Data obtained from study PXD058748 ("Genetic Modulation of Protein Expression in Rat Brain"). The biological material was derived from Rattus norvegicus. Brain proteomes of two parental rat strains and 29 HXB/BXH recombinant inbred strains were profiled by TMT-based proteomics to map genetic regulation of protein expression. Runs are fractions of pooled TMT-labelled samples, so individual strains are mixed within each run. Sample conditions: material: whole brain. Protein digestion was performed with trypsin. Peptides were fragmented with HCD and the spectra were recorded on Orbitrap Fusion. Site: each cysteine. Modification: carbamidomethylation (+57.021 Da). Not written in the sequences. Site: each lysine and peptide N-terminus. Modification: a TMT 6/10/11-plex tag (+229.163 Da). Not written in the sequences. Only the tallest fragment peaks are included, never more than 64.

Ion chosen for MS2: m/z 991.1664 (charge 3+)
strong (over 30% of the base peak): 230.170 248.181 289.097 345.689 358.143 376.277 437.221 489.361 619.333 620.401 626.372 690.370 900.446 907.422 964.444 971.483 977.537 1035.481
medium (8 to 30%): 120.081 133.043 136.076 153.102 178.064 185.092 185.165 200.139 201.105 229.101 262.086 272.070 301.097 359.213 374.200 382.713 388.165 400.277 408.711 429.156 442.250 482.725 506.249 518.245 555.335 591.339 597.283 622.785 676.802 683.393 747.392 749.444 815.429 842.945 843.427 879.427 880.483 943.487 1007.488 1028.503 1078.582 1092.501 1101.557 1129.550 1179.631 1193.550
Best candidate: EM(+15.99)LAGCGAGTCQVIVTTPMEMLK 99%
Modifications: oxidation on M2
Molecular formula: C119[13C]8H217N29[15N]2O39S5
Intensity explained: 71%
Cleavages seen: 18 of 22
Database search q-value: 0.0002
Marked peaks: imm(C(cam)) 133.04; int. PM-CO 201.11; int. PM 229.10; whole tag 230.17; int. TC 262.09; int. CQ 289.10; int. PME 358.14; b1+ 359.21; y1+ 376.28; int. CQV 388.17; b2-CH4SO+ 442.25; y2+ 489.36; b2+ 506.25; b3-CH4SO+ 555.34; a3+ 591.34; b3+ 619.33; y3+ 620.40; b4-CH4SO+ 626.37; b5-CH4SO+ 683.39; b4+ 690.37; b5+ 747.39; y4+ 749.44; b6-CH4SO+ 843.43; a6+ 879.43; y5+ 880.48; b7-CH4SO+ 900.45; b6+ 907.42; b7+ 964.44; b8-CH4SO+ 971.48; y6+ 977.54; a8+ 1007.49; b9-CH4SO+ 1028.50; b8+ 1035.48; y7+ 1078.58; b9+ 1092.50; b10-CH4SO+ 1129.55; y8+ 1179.63; b10+ 1193.55